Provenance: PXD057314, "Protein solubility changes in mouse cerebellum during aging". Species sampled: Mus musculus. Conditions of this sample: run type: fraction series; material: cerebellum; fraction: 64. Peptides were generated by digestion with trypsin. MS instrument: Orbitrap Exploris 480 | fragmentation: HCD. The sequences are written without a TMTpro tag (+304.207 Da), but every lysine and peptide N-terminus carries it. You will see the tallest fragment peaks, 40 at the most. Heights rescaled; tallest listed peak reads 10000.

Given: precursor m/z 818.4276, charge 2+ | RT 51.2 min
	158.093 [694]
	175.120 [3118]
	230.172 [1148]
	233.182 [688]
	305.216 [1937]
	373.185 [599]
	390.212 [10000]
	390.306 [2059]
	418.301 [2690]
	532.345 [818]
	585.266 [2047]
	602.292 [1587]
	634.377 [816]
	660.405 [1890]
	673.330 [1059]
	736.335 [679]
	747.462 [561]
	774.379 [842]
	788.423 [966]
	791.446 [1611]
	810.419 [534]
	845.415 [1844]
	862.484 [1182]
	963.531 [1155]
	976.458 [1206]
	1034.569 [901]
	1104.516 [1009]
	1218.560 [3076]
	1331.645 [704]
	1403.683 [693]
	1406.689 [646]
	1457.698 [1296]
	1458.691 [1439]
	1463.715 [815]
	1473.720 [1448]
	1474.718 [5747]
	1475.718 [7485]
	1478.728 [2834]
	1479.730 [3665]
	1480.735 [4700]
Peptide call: INQMATAPDSQR, 0.99
PTMs: only the fixed ones | Intensity explained: 53% | Bond coverage: 9 of 11 | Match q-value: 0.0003 | Protein: Structural maintenance of chromosomes protein 3 (Smc3, Q9CW03) | Species: Mus musculus | Residues the ladder does not order: P8-D9, S10-Q11
Marked peaks: 390.212 [y3], 175.120 [y1], 1218.560 [y11], 418.301 [b1], 390.306 [a1], 585.266 [y5-NH3], 305.216 [cleaved tag], 660.405 [b3], 845.415 [y8], 791.446 [b4], 602.292 [y5], 976.458 [y9], 862.484 [b5], 963.531 [b6], 673.330 [y6], 1104.516 [y10], 1034.569 [b7], 774.379 [y7], 532.345 [b2], 158.093 [y1-NH3], 373.185 [y3-NH3]